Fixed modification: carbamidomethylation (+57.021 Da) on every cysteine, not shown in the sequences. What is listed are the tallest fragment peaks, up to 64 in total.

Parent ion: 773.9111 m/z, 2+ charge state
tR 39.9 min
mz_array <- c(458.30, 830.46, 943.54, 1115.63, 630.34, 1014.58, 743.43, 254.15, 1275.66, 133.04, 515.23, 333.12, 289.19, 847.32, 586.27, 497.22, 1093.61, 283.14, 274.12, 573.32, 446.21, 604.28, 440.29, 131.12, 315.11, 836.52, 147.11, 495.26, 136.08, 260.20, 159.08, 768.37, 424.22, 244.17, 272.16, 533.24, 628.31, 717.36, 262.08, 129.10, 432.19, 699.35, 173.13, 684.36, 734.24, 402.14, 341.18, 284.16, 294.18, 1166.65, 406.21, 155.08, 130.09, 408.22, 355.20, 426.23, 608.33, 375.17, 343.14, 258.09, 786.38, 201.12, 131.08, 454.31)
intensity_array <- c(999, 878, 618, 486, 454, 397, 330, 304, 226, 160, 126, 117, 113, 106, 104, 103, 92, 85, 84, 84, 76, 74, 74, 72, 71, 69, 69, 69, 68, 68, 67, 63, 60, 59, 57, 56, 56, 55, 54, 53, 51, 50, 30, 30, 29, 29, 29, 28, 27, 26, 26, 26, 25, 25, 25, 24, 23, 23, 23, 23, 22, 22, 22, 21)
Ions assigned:
| m/z | ion |
|---|---|
| 147.11 | y1 |
| 260.20 | y2 |
| 458.30 | y4 |
| 573.32 | y5 |
| 630.34 | y6 |
| 743.43 | y7 |
| 830.46 | y8 |
| 943.54 | y9 |
| 1014.58 | y10 |
| 1115.63 | y11 |
| 1275.66 | y12 |
| 159.08 | b2 |
| 272.16 | b3 |
| 432.19 | b4 |
| 533.24 | b5 |
| 604.28 | b6 |
| 717.36 | b7 |
| 129.10 | y1-H2O |
| 130.09 | y1-NH3 |
| 440.29 | y4-H2O |
| 254.15 | b3-H2O |
| 515.23 | b5-H2O |
| 586.27 | b6-H2O |
| 699.35 | b7-H2O |
| 786.38 | b8-H2O |
| 131.08 | a2 |
| 244.17 | a3 |
| 173.13 | internal-SL-CO |
| 201.12 | internal-SL |
| 262.08 | internal-CT |
| 274.12 | internal-LC |
| 315.11 | internal-CTA-H2O |
| 333.12 | internal-CTA |
| 375.17 | internal-LCT |
| 446.21 | internal-LCTA |
| 133.04 | immonium C(cam) |
Leading candidate: ASLCTALSLGDPTLK
Certainty: very strong
Chemical formula: C66H115N17O23S; Theoretical neutral mass: 1545.8072 Da; Matched intensity: 82%; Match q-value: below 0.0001; Protein: RRM domain-containing protein (NEZAVI_LOCUS15347, A0A9P0HTZ9); Protein positions: 132-146; Observed mass: 1545.808 Da; Order not fixed by the main ion series: A1-S2, P12-T13

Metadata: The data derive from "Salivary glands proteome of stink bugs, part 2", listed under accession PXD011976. organism=Nezara viridula. Enzymatic digestion was performed using trypsin. Instrument of acquisition: Q Exactive Plus.